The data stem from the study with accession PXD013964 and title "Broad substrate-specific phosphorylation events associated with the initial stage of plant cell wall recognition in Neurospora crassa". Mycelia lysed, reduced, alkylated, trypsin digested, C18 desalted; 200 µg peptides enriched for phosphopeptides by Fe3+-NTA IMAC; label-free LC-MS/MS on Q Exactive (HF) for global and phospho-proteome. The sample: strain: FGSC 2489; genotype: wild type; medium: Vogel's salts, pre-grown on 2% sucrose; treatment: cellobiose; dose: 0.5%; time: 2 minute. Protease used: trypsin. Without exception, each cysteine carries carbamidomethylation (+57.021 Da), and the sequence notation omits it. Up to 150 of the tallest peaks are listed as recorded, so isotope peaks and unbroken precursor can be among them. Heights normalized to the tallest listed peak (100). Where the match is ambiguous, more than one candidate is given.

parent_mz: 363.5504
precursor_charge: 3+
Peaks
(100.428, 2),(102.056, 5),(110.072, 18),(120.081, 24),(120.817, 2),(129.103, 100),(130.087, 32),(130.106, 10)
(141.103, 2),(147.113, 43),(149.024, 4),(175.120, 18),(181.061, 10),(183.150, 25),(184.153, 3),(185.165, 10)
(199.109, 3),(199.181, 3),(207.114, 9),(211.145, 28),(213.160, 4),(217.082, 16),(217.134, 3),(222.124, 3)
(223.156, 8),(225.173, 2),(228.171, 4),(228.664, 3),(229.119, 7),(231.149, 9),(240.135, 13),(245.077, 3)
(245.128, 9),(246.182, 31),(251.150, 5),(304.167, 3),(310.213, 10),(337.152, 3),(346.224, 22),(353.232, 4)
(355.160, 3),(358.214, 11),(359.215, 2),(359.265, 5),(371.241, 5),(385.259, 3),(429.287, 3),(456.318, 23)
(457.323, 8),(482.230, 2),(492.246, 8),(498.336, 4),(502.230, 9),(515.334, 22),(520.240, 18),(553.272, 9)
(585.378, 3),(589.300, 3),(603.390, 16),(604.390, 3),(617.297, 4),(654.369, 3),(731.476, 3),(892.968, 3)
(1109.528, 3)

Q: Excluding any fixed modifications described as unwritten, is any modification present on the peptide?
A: Nope.

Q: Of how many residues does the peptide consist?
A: Number of residues: 9.

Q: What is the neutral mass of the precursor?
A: Mass (neutral) 1087.629 Da, computed as (m/z − 1.00728) × 3.

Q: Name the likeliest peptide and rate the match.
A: IDEKFPIVK (almost certain, 99%)

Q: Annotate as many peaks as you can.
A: 129.103 -> y(1)-H2O, 147.113 -> y(1), 130.087 -> y(1)-NH3, 246.182 -> y(2), 120.081 -> imm. F, 456.318 -> y(4), 520.240 -> int(DEKF), 603.390 -> y(5), 358.214 -> int(FPI), 310.213 -> int(PIV), 130.106 -> y(1)-H2O isotope, 457.323 -> y(4) isotope, 229.119 -> b(2), 102.056 -> imm. E, 359.265 -> y(3), 228.171 -> y(2)-H2O, 228.664 -> y(4) 2+, 604.390 -> y(5) isotope, 731.476 -> y(6), 359.215 -> int(FPI) isotope

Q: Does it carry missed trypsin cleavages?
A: 1 found, after K4.

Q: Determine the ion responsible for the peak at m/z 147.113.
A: m/z 147.113 represents y(1), namely the last residue (K), charge 1+.